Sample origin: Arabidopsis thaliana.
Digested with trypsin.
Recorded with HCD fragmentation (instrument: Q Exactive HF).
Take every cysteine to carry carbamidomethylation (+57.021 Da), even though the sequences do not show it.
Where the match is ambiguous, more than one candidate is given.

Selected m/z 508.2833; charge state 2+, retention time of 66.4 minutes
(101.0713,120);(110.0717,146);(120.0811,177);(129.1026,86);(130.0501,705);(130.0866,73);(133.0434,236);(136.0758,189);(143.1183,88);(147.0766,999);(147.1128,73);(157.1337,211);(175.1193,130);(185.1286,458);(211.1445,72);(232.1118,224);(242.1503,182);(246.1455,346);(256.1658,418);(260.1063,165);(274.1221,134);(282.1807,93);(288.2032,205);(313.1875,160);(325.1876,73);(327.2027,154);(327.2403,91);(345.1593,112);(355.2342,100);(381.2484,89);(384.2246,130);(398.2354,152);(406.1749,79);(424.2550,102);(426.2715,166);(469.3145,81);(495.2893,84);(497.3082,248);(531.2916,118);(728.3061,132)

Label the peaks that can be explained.
immonium Q 101.0713
y(1)-NH3 130.0501
immonium C(cam) 133.0434
y(1) 147.0766
a(2) 157.1337
b(2) 185.1286
internal CV-CO 232.1118
internal AAV 242.1503
y(2) 246.1455
b(3) 256.1658
internal CV 260.1063
internal LC 274.1221
internal AAVA 313.1875
a(4) 327.2403
internal ALC 345.1593
b(4) 355.2342
y(3) 406.1749
b(5) 426.2715
a(6) 469.3145
b(6) 497.3082

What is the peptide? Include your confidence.
LAAVAALCVQ - 99%

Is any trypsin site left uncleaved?
No, none.

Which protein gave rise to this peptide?
PTI1-like tyrosine-protein kinase 1 (PTI11, Q8H1G6), residues 321 to 330; the same sequence is also encoded elsewhere (other genes: 21).